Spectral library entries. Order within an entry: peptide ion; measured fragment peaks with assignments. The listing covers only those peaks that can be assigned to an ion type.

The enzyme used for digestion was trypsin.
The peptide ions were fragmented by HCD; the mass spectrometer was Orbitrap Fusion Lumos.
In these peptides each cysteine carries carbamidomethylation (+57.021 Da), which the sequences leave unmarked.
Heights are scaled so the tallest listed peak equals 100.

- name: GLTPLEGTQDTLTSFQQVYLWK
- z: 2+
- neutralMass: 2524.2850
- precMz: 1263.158
m/z, Abund, ion
272.16, 10, b3
333.19, 27, y2
340.19, 20, internal PLE
446.28, 20, y3
593.33, 14, b6-H2O
609.35, 36, y4
611.34, 15, b6
708.41, 10, y5
897.46, 9, b9
964.52, 15, y7
1111.60, 19, y8
1118.56, 19, y19-H2O++
1127.58, 100, y19++
1169.60, 11, y20-NH3++
1178.10, 15, y20++
1198.63, 21, y9
1226.63, 9, b12
1254.65, 18, p-NH3++
1299.68, 28, y10
1412.75, 19, y11
1513.82, 11, y12
1628.85, 19, y13
ID confidence: 99%

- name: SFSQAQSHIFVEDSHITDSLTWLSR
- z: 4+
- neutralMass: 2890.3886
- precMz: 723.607
m/z, Abund, ion
110.07, 4, Imm-H
120.08, 6, Imm-F
159.09, 2, Imm-W
175.12, 1, y1
207.11, 100, a2
216.10, 7, internal SQ
225.10, 3, internal SH
235.11, 24, b2
262.15, 3, y2
287.14, 3, internal SQA
322.14, 3, b3
331.69, 1, y5++
338.18, 2, internal SHI
375.24, 5, y3
428.19, 1, b8-H2O++
561.32, 9, y4
662.36, 10, y5
664.85, 3, y11++
665.35, 3, y11++ isotope
708.37, 11, y12++
719.11, 4, p-H2O++++
719.36, 6, p-H2O++++ isotope
748.38, 3, y19+++
765.89, 2, y13++
775.45, 3, y6
791.06, 3, y20+++
814.74, 19, y21+++
830.41, 5, y14++
857.44, 6, y22+++
862.48, 8, y7
879.94, 6, y15++
886.45, 79, y23+++
935.47, 2, y24+++
953.48, 14, y16++
977.51, 8, y8
1010.02, 7, y17++
1049.99, 3, b19-H2O++
1058.98, 2, b19++
1078.56, 40, y9
1107.02, 2, b20-NH3++
1115.53, 2, b20++
1122.07, 7, y19++
1133.54, 1, b10
1157.05, 2, b21-H2O++
1186.10, 2, y20++
1191.64, 12, y10
1221.61, 5, y21++
ID confidence: 99%

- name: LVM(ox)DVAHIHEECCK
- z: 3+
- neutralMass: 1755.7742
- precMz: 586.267
m/z, Abund, ion
110.07, 4, Imm-H
129.10, 3, y1-H2O
185.17, 57, a2
213.16, 15, b2
307.14, 5, y2
362.14, 6, internal VM(ox)D
431.66, 6, y6++
467.17, 5, y3
515.55, 10, y12+++
548.57, 11, y13+++
556.74, 6, y8++
592.26, 13, y9++
596.22, 4, y4
641.79, 13, y10++
699.30, 39, y11++
725.26, 8, y5
740.82, 40, y12-CH4SO++
772.82, 100, y12++
790.36, 8, y13-CH4SO++
822.36, 21, y13++
862.31, 18, y6
975.41, 10, y7
1112.45, 7, y8
1183.50, 5, y9
ID confidence: 99%

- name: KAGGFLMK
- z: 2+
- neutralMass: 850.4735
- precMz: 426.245
m/z, Abund, ion
120.08, 7, Imm-F
129.10, 66, y1-H2O
130.09, 21, y1-NH3
147.11, 42, y1
183.11, 4, b2-NH3
200.14, 3, b2
260.14, 7, y2-H2O
262.12, 6, internal GGF
278.15, 22, y2
333.16, 10, internal AGGF
375.20, 10, internal GGFL
391.24, 7, y3
417.73, 43, p-NH3++
444.23, 10, b5-NH3
461.25, 11, b5
546.34, 7, a6
557.31, 10, b6-NH3
574.34, 25, b6
595.33, 4, y5
652.35, 47, y6
705.38, 10, b7
723.39, 100, y7
ID confidence: 99%

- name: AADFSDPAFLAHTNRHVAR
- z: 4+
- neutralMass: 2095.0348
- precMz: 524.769
m/z, Abund, ion
115.09, 25, a2
120.08, 22, Imm-F
143.08, 19, b2
143.12, 4, internal VA-CO
159.08, 2, internal AD-CO
169.10, 3, internal PA
171.11, 3, internal VA
175.07, 2, internal SD-CO
175.12, 5, y1
187.07, 2, internal AD
203.07, 2, internal SD
217.10, 2, internal FS-H2O
235.11, 47, internal FS
258.11, 18, b3
263.10, 14, internal DF
332.13, 5, internal DFS-H2O
350.13, 6, internal DFS
495.77, 5, y8++
497.28, 53, y13+++
531.29, 13, y9++
535.62, 9, y14+++
564.63, 4, y15+++
564.97, 7, y15+++ isotope
587.84, 18, y10++
661.37, 28, y11++
696.89, 18, y12++
697.39, 18, y12++ isotope
736.89, 5, y13-NH3++
745.41, 100, y13++
802.93, 22, y14++
803.42, 25, y14++ isotope
837.93, 4, y15-NH3++
846.44, 46, y15++
ID confidence: 99%

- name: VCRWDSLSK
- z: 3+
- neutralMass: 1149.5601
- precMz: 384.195
m/z, Abund, ion
112.09, 6, Imm-R-NH3
129.10, 100, y1-H2O
130.09, 32, y1-NH3
133.04, 6, Imm-C(cam)
147.11, 49, y1
159.09, 8, Imm-W
216.13, 18, y2-H2O
232.11, 23, a2
234.15, 57, y2
260.11, 6, b2
347.23, 5, y3
434.26, 15, y4
446.24, 14, y7++
446.74, 14, y7++ isotope
517.25, 10, y8-H2O++
526.26, 77, y8++
549.29, 7, y5
804.34, 7, b6
ID confidence: 99%